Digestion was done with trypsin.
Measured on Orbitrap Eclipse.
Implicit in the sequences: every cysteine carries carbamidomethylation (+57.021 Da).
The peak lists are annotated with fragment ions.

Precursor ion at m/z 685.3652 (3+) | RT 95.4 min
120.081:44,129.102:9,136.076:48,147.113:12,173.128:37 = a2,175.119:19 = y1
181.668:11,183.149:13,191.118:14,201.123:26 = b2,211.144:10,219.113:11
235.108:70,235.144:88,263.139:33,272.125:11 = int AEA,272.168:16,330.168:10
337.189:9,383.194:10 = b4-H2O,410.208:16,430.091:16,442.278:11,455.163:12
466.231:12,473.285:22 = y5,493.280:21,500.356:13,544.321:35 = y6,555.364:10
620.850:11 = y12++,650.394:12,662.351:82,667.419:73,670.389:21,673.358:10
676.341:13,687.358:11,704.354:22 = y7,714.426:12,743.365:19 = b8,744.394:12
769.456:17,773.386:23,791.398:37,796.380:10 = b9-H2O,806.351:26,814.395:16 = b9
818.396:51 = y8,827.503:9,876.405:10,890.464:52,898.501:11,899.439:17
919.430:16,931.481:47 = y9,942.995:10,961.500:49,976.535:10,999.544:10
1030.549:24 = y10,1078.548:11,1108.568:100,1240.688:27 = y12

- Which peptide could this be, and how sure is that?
  SLAEAAEAAPIVINCAGLGAR
Confidence in the match: high
Runners-up: none

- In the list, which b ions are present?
  b2, b8 and b9.